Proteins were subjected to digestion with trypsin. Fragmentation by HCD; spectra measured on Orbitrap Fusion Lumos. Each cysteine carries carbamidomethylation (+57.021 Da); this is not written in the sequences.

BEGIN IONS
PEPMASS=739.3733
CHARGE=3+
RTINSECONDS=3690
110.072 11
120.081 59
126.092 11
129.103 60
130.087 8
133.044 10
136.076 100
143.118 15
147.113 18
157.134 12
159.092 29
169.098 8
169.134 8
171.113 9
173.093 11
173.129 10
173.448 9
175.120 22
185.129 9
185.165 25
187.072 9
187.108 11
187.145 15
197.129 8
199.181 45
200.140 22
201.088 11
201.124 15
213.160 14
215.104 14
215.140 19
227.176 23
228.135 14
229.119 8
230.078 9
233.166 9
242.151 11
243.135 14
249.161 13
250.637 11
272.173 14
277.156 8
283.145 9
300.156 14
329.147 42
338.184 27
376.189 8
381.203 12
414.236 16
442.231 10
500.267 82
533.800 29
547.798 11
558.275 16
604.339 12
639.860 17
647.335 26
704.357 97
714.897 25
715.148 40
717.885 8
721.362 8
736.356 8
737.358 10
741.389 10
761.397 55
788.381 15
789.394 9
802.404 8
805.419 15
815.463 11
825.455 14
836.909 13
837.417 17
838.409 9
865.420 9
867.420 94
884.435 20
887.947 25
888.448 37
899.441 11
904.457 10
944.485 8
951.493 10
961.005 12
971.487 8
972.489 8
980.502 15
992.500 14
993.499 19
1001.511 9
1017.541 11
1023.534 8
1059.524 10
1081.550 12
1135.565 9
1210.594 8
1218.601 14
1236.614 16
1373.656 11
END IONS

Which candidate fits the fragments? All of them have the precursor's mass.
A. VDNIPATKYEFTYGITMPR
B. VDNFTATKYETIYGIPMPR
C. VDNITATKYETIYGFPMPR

C.

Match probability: 99%
Matched peaks: 120.08 is F immonium, 136.08 is Y immonium, 173.09 is internal TA, 175.12 is y1, 187.11 is a2, 187.15 is internal IT-CO, 197.13 is internal IT-H2O, 200.14 is internal NI-CO, 215.10 is b2, 215.14 is internal IT, 228.14 is internal NI, 230.08 is internal DN, 249.16 is internal IY-CO, 250.64 is y4^2, 272.17 is y2, 277.16 is internal IY, 329.15 is b3, 414.24 is a4, 442.23 is b4, 500.27 is y4, 647.34 is y5, 704.36 is y6, 825.46 is b8-H2O, 837.42 is y14^2, 867.42 is y7, 887.95 is y15^2, 888.45 is y15^2 13C, 944.49 is y16^2, 980.50 is y8, 992.50 is y17-H2O^2, 1001.51 is y17^2, 1081.55 is y9, 1135.57 is b10, 1210.59 is y10, 1218.60 is b11-H2O, 1236.61 is b11, 1373.66 is y11